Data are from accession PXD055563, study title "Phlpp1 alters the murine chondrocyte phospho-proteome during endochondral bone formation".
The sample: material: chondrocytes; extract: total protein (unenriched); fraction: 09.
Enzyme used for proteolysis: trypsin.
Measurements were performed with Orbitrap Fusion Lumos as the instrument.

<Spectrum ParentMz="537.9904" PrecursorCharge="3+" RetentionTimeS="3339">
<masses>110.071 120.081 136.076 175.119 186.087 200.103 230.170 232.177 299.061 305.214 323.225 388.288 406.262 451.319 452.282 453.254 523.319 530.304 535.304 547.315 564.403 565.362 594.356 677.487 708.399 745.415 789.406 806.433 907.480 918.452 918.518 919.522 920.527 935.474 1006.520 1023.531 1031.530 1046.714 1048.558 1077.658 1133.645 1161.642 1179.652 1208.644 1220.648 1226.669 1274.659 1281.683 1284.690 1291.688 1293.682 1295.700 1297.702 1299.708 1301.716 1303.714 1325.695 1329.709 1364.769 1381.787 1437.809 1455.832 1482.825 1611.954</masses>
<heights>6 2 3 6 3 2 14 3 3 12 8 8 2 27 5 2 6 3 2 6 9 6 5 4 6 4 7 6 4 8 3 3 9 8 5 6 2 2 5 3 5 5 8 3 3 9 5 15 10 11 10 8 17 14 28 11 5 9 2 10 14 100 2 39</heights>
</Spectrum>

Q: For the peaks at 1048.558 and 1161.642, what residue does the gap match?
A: For a gap of 113.084, the match is leucine or isoleucine (L/I), with residue mass 113.084.

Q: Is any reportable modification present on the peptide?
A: Yes. Present: a TMTpro tag on the N-terminus and a TMTpro tag on K8.

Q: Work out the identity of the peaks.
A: p (1611.954) | y1 (451.319) | cleaved tag (305.214) | y2 (564.403) | b5-NH3 (918.452) | b5 (935.474) | b4-NH3 (789.406) | b4 (806.433) | b6 (1048.558) | b7 (1161.642) | a7 (1133.645) | a5 (907.480) | y3 (677.487) | y6 (1077.658) | b1 (406.262) | b2 (535.304) | b6-NH3 (1031.530)

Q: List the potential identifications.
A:
1. [TMTpro]-TERDELLK[TMTpro] | 99%

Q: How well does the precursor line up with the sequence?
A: The error is +0.3 ppm relative to the theoretical m/z of 537.9902.

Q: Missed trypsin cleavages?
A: Count: 1. Location: after R3.